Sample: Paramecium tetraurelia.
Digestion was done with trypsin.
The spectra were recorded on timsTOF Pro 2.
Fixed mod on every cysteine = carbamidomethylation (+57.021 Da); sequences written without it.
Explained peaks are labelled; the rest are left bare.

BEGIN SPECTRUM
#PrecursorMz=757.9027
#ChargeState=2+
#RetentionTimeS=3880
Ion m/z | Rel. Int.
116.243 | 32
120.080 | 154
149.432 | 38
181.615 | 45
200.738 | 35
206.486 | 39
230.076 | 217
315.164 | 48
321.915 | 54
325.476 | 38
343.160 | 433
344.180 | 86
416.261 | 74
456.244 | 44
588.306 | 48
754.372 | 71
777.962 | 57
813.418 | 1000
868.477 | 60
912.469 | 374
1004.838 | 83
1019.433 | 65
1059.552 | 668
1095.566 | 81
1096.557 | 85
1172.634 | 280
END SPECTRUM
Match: none found
Observed mass: 1513.791 Da